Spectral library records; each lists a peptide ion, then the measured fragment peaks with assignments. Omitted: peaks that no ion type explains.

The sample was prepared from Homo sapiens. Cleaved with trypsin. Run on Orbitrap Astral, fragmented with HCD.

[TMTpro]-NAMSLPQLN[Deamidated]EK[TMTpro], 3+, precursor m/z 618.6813
> 198.12=24 (internal PQ-CO)
> 226.12=87 (internal PQ)
> 242.15=13 (internal QL)
> 305.21=9 (cleaved tag)
> 419.26=21 (b1)
> 451.32=54 (y1)
> 454.23=13 (internal PQLN[Deamidated])
> 459.77=12 (y5-H2O²⁺)
> 490.30=61 (b2)
> 508.78=20 (y6-NH3²⁺)
> 517.29=14 (y6²⁺)
> 562.36=7 (y2-H2O)
> 580.37=56 (y2)
> 593.34=11 (a3)
> 621.33=51 (b3)
> 678.36=12 (y3-NH3)
> 680.38=13 (a4)
> 690.35=83 (b4-H2O)
> 695.39=58 (y3)
> 708.36=100 (b4)
> 793.46=15 (a5)
> 803.44=37 (b5-H2O)
> 808.48=33 (y4)
> 821.45=54 (b5)
> 918.53=23 (y5-H2O)
> 919.50=16 (y5-NH3)
> 1033.58=18 (y6)
ID confidence: 99%

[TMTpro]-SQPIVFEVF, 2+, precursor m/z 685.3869
> 120.08=34 (imm(F))
> 166.09=14 (y1)
> 247.14=12 (y2-H2O)
> 265.15=8 (y2)
> 305.21=6 (cleaved tag)
> 339.20=9 (internal QPI)
> 520.30=52 (b2)
> 712.43=6 (b4-H2O)
> 730.45=100 (b4)
> 829.51=13 (b5)
> 976.58=17 (b6)
> 1105.62=34 (b7)
ID confidence: 99%

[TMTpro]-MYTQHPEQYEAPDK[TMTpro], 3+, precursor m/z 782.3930
> 110.07=95 (imm(H))
> 355.16=100 (internal PEQ)
> 393.17=12 (internal YTQ)
> 436.25=32 (b1)
> 451.32=90 (y1)
> 483.24=24 (b5²⁺)
> 483.74=29 (b5²⁺ M+1)
> 566.34=13 (y2)
> 596.29=44 (b7²⁺)
> 596.79=54 (b7²⁺ M+1)
> 599.32=18 (b2)
> 660.32=27 (b8²⁺)
> 660.83=32 (b8²⁺ M+1)
> 663.39=79 (y3)
> 682.35=32 (b3-H2O)
> 718.30=15 (internal PEQYEA)
> 734.44=61 (y4)
> 828.42=61 (b4)
> 845.47=26 (y5-H2O)
> 863.47=22 (y5)
> 937.49=39 (a5)
> 965.48=31 (b5)
ID confidence: 99%

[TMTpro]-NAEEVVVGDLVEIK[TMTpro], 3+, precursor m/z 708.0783
> 171.15=6 (internal VV-CO)
> 199.14=10 (internal VV)
> 229.12=6 (internal EV)
> 272.12=17 (internal VGD)
> 385.21=11 (internal VGDL)
> 419.26=5 (b1)
> 451.32=91 (y1)
> 490.29=13 (b2)
> 564.40=42 (y2)
> 619.35=27 (b3)
> 675.44=9 (y3-H2O)
> 693.44=48 (y3)
> 748.38=100 (b4)
> 792.51=17 (y4)
> 819.46=9 (a5)
> 847.45=80 (b5)
> 918.52=8 (a6)
> 946.52=47 (b6)
> 1077.65=9 (y7)
> 1217.63=6 (b9)
ID confidence: 99%

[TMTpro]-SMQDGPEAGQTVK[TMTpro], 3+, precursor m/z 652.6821
> 155.08=10 (internal GP)
> 199.11=6 (internal PE-CO)
> 227.10=28 (internal PE)
> 244.09=6 (internal QD)
> 270.11=5 (internal DGP)
> 284.12=9 (internal GPE)
> 298.14=9 (internal PEA)
> 305.21=6 (cleaved tag)
> 355.16=7 (internal GPEA)
> 392.25=15 (b1)
> 451.32=100 (y1)
> 523.29=19 (b2)
> 550.39=47 (y2)
> 766.37=41 (b4)
> 779.49=7 (y4)
> 823.39=78 (b5)
> 836.51=11 (y5)
> 1049.49=16 (b7)
> 1120.53=10 (b8)
> 1177.55=5 (b9)
ID confidence: 99%